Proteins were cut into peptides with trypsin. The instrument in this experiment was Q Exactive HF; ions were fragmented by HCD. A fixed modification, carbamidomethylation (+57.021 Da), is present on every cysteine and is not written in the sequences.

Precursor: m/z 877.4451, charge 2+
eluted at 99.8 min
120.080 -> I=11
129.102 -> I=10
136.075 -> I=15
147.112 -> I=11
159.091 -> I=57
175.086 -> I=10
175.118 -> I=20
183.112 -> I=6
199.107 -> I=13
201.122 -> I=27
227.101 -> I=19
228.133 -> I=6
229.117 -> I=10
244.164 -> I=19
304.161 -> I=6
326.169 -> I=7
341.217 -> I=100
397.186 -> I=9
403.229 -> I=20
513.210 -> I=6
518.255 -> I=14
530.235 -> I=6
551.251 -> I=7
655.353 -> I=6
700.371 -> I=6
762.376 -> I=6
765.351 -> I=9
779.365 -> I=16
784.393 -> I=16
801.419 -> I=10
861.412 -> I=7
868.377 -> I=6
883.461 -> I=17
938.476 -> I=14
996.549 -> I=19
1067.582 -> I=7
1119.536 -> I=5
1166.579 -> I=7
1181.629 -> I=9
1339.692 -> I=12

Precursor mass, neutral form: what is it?
1752.876 Da. Working: subtract the proton mass 1.00728 from the m/z, then multiply by 2.

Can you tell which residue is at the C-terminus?
Lysine (K).

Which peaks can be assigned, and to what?
147.112  y1
244.164  y2
341.217  y3
655.353  y5
784.393  y6
883.461  y7
996.549  y8
1067.582  y9
1181.629  y10
1339.692  y12
229.117  b2
129.102  y1-H2O
397.186  b3-H2O
201.122  a2
159.091  Imm-W

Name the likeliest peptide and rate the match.
EVWGTNALVEWQPPK, 0.99

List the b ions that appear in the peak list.
b2.